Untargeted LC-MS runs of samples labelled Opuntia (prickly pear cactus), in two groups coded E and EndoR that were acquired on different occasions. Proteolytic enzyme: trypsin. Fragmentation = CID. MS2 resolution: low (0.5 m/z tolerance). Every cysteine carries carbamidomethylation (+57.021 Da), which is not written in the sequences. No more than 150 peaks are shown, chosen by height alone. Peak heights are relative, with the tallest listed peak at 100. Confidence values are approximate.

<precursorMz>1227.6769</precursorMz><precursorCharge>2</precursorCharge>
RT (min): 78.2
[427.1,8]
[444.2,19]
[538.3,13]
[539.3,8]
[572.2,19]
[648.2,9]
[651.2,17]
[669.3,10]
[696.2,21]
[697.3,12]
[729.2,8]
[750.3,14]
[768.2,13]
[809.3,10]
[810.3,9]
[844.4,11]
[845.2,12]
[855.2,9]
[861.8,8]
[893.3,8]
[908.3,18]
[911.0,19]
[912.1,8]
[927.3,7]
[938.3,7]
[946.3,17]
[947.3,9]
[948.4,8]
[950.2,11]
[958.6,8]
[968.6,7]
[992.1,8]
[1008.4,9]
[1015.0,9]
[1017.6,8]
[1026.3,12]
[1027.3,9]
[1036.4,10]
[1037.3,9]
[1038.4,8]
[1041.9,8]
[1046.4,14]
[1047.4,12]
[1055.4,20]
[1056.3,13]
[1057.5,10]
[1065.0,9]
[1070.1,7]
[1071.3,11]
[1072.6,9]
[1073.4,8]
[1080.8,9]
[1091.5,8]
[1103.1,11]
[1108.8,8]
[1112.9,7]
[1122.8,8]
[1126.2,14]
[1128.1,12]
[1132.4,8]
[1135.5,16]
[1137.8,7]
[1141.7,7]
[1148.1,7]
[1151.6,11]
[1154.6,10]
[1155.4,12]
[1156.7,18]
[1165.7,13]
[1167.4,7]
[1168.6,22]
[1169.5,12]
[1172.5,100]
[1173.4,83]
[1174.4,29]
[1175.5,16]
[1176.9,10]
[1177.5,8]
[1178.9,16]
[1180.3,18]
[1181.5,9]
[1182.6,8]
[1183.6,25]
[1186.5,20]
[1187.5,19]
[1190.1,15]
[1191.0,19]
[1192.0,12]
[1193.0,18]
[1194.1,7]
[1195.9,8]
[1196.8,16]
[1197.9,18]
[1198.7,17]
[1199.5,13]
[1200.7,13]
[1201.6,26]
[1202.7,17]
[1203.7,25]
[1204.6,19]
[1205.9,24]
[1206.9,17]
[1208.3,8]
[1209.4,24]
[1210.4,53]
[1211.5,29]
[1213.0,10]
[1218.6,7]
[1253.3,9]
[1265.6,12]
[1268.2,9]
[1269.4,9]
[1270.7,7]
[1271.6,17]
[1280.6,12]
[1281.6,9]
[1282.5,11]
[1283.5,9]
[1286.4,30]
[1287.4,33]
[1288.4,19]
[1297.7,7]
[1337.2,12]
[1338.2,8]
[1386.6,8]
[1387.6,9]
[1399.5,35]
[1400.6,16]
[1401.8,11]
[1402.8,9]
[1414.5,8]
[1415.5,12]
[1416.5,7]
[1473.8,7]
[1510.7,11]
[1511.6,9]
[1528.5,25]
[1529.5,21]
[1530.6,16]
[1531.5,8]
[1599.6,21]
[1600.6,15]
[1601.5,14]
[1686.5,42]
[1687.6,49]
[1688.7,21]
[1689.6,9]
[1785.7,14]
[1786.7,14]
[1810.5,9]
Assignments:
  444.2 y4
  572.2 y5
  845.2 y8
  946.3 y9
  1172.5 y11
  1286.4 y12
  1399.5 y13
  1528.5 y14
  1599.6 y15
  1686.5 y16
  1785.7 y17
  893.3 y17++
  427.1 b4
  669.3 b6
  768.2 b7
  855.2 b8
  1055.4 b10
  1168.6 b11
  1282.5 b12
  651.2 b6-H2O
  750.3 b7-H2O
  908.3 b9-H2O
  1218.6 p-H2O++
  947.3 y9 iso1
  1056.3 b10 iso1
  1169.5 b11 iso1
  1173.4 y11 iso1
  1283.5 b12 iso1
  1400.6 y13 iso1
  1529.5 y14 iso1
  1600.6 y15 iso1
  1687.6 y16 iso1
  1786.7 y17 iso1
Sequence: SLLLELVSAELNPETGSEKPTVK
P(correct): 0.99
Modifications: none; Elemental formula: C108H184N26O38; Calculated monoisotopic mass: 2453.3265 Da; Intensity explained: 33%; Bonds covered: 12 of 22; Precursor neutral mass: 2453.339 Da; Order not shown by the fragments: S1-L4, E5-L6, P13-E14, G16-E18, P20-K23